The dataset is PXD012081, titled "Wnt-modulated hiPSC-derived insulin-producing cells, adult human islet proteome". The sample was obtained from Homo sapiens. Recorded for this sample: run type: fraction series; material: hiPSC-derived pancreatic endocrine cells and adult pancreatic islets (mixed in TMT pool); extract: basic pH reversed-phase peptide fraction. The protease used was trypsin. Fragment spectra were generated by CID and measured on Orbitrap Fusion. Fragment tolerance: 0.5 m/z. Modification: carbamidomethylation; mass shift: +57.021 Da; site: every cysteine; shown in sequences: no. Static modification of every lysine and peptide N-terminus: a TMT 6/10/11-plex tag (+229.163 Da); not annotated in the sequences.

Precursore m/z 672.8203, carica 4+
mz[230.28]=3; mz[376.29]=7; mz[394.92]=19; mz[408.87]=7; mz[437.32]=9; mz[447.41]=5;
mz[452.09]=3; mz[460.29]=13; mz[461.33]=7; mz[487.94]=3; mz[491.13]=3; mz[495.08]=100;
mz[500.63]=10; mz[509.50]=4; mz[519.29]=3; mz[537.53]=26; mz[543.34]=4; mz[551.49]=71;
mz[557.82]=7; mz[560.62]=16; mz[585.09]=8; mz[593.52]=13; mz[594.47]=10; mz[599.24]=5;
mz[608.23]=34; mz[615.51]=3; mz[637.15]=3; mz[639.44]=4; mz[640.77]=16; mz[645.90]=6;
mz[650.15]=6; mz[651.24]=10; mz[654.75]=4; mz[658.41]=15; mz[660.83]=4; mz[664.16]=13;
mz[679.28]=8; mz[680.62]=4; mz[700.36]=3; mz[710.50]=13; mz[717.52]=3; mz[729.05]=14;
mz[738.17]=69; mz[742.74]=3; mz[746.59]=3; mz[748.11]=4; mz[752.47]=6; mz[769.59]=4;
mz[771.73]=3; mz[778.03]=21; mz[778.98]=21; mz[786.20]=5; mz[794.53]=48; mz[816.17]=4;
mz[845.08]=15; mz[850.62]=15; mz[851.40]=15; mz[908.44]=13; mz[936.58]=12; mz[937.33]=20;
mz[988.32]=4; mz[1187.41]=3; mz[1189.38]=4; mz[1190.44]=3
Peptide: ECCHGDLLECADD[Dehydrated]RADLAK - toss-up; else ECCHGDLLECADDRAD[Dehydrated]LAK - long shot; else ECCHGDLLECAD[Dehydrated]DRADLAK - long shot
Precursor neutral mass: 2687.252 Da
Fragment annotation, assuming the first: 376.29 is y1, 447.41 is y2, 560.62 is y3, 746.59 is y5, 500.63 is y7²⁺, 557.82 is y8²⁺, 593.52 is y9²⁺, 738.17 is y11²⁺, 794.53 is y12²⁺, 908.44 is y14²⁺, 937.33 is y15²⁺, 519.29 is b2, 679.28 is b3, 408.87 is b4²⁺, 437.32 is b5²⁺, 988.32 is b6, 495.08 is b6²⁺, 551.49 is b7²⁺, 608.23 is b8²⁺, 752.47 is b10²⁺, 710.50 is b16³⁺, 543.34 is y3-NH3, 658.41 is y4-NH3, 729.05 is y11-H2O²⁺, 778.98 is b11-H2O²⁺, 651.24 is a3